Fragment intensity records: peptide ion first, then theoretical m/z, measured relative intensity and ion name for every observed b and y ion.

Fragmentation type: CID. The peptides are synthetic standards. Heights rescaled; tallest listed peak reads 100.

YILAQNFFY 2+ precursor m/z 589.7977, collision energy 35
#1 182.0812[34] <y1>
#2 277.1547[17] <b2>
#3 329.1496[56] <y2>
#4 390.2387[23] <b3>
#5 461.2758[26] <b4>
#6 476.2180[35] <y3>
#7 590.2609[1] <y4>
#8 703.3774[16] <b6>
#9 718.3195[13] <y5>
#10 789.3566[16] <y6>
#11 850.4457[44] <b7>
#12 902.4407[5] <y7>
#13 997.5142[100] <b8>
#14 1015.5247[1] <y8>

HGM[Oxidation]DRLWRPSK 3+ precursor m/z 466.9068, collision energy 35
#1 147.1128[1] <y1>
#2 166.1024[1] <y3^2>
#3 195.0876[6] <b2>
#4 234.1448[1] <y2>
#5 307.1292[8] <b5^2>
#6 331.1976[5] <y3>
#7 337.1927[1] <y5^2>
#8 342.1230[2] <b3>
#9 457.1500[28] <b4>
#10 487.2987[1] <y4>
#11 529.2987[3] <y8^2>
#12 602.8164[14] <y9^2>
#13 626.8038[7] <b10^2>
#14 631.3271[100] <y10^2>
#15 673.3780[4] <y5>
#16 726.3351[1] <b6>
#17 786.4621[7] <y6>
#18 912.4145[1] <b7>

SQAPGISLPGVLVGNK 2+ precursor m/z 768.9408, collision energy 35
#1 216.0979[1] <b2>
#2 261.1557[1] <y2>
#3 287.1350[6] <b3>
#4 318.1772[4] <y3>
#5 384.1878[1] <b4>
#6 392.2398[1] <y8^2>
#7 417.2456[3] <y4>
#8 441.2092[1] <b5>
#9 492.2979[1] <y10^2>
#10 530.3297[6] <y5>
#11 548.8398[1] <y11^2>
#12 554.2933[10] <b6>
#13 577.3506[1] <y12^2>
#14 625.8770[100] <y13^2>
#15 629.3981[1] <y6>
#16 641.3253[4] <b7>
#17 661.3956[43] <y14^2>
#18 686.4196[1] <y7>
#19 725.4248[1] <y15^2>
#20 754.4094[12] <b8>
#21 783.4723[36] <y8>
#22 851.4622[1] <b9>
#23 896.5564[10] <y9>
#24 908.4836[1] <b10>
#25 983.5884[32] <y10>
#26 1007.5520[5] <b11>
#27 1096.6725[2] <y11>
#28 1120.6361[2] <b12>
#29 1153.6940[2] <y12>
#30 1219.7045[5] <b13>
#31 1250.7467[27] <y13>
#32 1276.7260[1] <b14>
#33 1321.7838[4] <y14>
#34 1390.7689[1] <b15>

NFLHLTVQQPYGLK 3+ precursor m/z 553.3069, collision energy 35
#1 260.1969[1] <y2>
#2 262.1186[13] <b2>
#3 289.1708[12] <y5^2>
#4 313.1765[1] <b5^2>
#5 317.2183[4] <y3>
#6 353.2001[3] <y6^2>
#7 363.7003[4] <b6^2>
#8 375.2027[2] <b3>
#9 413.2345[14] <b7^2>
#10 417.2294[21] <y7^2>
#11 466.7636[15] <y8^2>
#12 477.2638[59] <b8^2>
#13 480.2816[3] <y4>
#14 512.2616[3] <b4>
#15 517.2875[2] <y9^2>
#16 541.2931[84] <b9^2>
#17 573.8295[2] <y10^2>
#18 577.3344[100] <y5>
#19 625.3456[3] <b5>
#20 642.3589[7] <y11^2>
#21 671.3511[3] <b11^2>
#22 699.8619[21] <b12^2>
#23 705.3930[58] <y6>
#24 726.3933[16] <b6>
#25 756.4039[13] <b13^2>
#26 772.4352[9] <y13^2>
#27 825.4617[23] <b7>
#28 833.4516[28] <y7>
#29 932.5200[3] <y8>
#30 953.5203[6] <b8>
#31 1033.5676[1] <y9>
#32 1081.5789[4] <b9>
#33 1146.6517[1] <y10>

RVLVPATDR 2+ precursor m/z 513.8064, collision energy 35
#1 175.1190[48] <y1>
#2 256.1768[3] <b2>
#3 280.1454[1] <y5^2>
#4 283.1947[1] <b5^2>
#5 290.1459[2] <y2>
#6 318.7132[1] <b6^2>
#7 369.2371[5] <b7^2>
#8 369.2609[5] <b3>
#9 386.2216[1] <y7^2>
#10 391.1936[2] <y3>
#11 462.2307[3] <y4>
#12 468.3293[42] <b4>
#13 559.2834[24] <y5>
#14 565.3820[1] <b5>
#15 636.4191[13] <b6>
#16 658.3519[8] <y6>
#17 737.4669[10] <b7>
#18 771.4359[16] <y7>
#19 852.4938[100] <b8>
#20 870.5043[30] <y8>

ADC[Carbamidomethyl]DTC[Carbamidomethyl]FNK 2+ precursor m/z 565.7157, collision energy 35
#1 187.0713[4] <b2>
#2 261.1557[17] <y2>
#3 335.1549[1] <y5^2>
#4 347.1020[8] <b3>
#5 408.2242[15] <y3>
#6 462.1289[15] <b4>
#7 472.6837[100] <y7^2>
#8 530.1971[22] <y8^2>
#9 669.3025[36] <y5>
#10 723.2073[8] <b6>
#11 784.3294[29] <y6>
#12 870.2757[19] <b7>
#13 944.3600[24] <y7>
#14 984.3186[10] <b8>
#15 1059.3870[2] <y8>

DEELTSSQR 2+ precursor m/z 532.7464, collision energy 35
#1 175.1190[6] <y1>
#2 239.1244[1] <y4^2>
#3 245.0768[21] <b2>
#4 289.6483[1] <y5^2>
#5 303.1775[6] <y2>
#6 346.1903[5] <y6^2>
#7 374.1194[26] <b3>
#8 390.2096[21] <y3>
#9 410.7116[4] <y7^2>
#10 475.2329[5] <y8^2>
#11 477.2416[62] <y4>
#12 487.2035[49] <b4>
#13 578.2892[100] <y5>
#14 588.2512[22] <b5>
#15 675.2832[9] <b6>
#16 691.3734[43] <y6>
#17 762.3152[8] <b7>
#18 820.4159[33] <y7>
#19 890.3738[5] <b8>
#20 949.4585[1] <y8>

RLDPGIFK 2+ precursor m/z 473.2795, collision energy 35
#1 147.1128[1] <y1>
#2 270.1505[1] <b5^2>
#3 270.1924[1] <b2>
#4 294.1812[7] <y2>
#5 385.2194[100] <b3>
#6 400.2267[1] <b7^2>
#7 407.2653[1] <y3>
#8 464.2867[3] <y4>
#9 482.2722[1] <b4>
#10 539.2936[2] <b5>
#11 561.3395[94] <y5>
#12 652.3777[15] <b6>
#13 676.3665[1] <y6>
#14 789.4505[1] <y7>
#15 799.4461[8] <b7>

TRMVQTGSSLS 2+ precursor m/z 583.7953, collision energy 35
#1 219.1339[6] <y2>
#2 258.1561[5] <b2>
#3 306.1660[5] <y3>
#4 359.1892[3] <b6^2>
#5 387.7000[2] <b7^2>
#6 389.1966[4] <b3>
#7 393.1980[5] <y4>
#8 431.2160[6] <b8^2>
#9 450.2195[12] <y5>
#10 474.7320[11] <b9^2>
#11 488.2650[36] <b4>
#12 531.2740[100] <b10^2>
#13 533.2715[7] <y10^2>
#14 551.2672[41] <y6>
#15 616.3235[47] <b5>
#16 679.3257[18] <y7>
#17 717.3712[21] <b6>
#18 774.3927[12] <b7>
#19 778.3941[4] <y8>
#20 861.4247[26] <b8>
#21 909.4346[8] <y9>
#22 948.4567[38] <b9>
#23 1061.5408[3] <b10>

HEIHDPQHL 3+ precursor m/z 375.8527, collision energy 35
#1 132.1019[3] <y1>
#2 134.0580[1] <b2^2>
#3 199.1133[1] <y3^2>
#4 247.6397[8] <y4^2>
#5 259.1295[30] <b4^2>
#6 267.1088[6] <b2>
#7 269.1608[8] <y2>
#8 305.1532[5] <y5^2>
#9 316.6430[100] <b5^2>
#10 365.1694[4] <b6^2>
#11 380.1928[3] <b3>
#12 397.2194[1] <y3>
#13 429.1987[11] <b7^2>
#14 430.2247[9] <y7^2>
#15 494.2722[37] <y4>
#16 497.7281[32] <b8^2>
#17 517.2518[5] <b4>
#18 609.2991[9] <y5>
#19 632.2787[7] <b5>
#20 729.3315[1] <b6>
#21 746.3580[1] <y6>
#22 857.3900[2] <b7>
#23 859.4421[1] <y7>

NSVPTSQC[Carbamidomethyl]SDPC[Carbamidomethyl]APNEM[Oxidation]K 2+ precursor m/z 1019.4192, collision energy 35
#1 294.1482[1] <y2>
#2 301.1506[1] <b3>
#3 398.2034[1] <b4>
#4 423.1908[1] <y3>
#5 499.2511[1] <b5>
#6 537.2337[1] <y4>
#7 586.2831[1] <b6>
#8 634.2865[14] <y5>
#9 705.3236[5] <y6>
#10 714.3417[1] <b7>
#11 726.7812[1] <y12^2>
#12 770.2972[1] <y13^2>
#13 865.3542[1] <y7>
#14 869.3475[100] <y15^2>
#15 874.3723[1] <b8>
#16 918.8817[11] <y16^2>
#17 961.4044[1] <b9>
#18 962.3977[38] <y17^2>
#19 962.4070[38] <y8>
#20 1076.4313[15] <b10>
#21 1077.4340[10] <y9>
#22 1164.4659[4] <y10>
#23 1173.4841[1] <b11>
#24 1324.4966[4] <y11>
#25 1333.5148[2] <b12>
#26 1404.5519[8] <b13>
#27 1452.5552[2] <y12>
#28 1501.6046[1] <b14>
#29 1539.5873[2] <y13>
#30 1615.6476[1] <b15>
#31 1640.6349[1] <y14>
#32 1737.6877[8] <y15>
#33 1744.6902[1] <b16>
#34 1891.7256[1] <b17>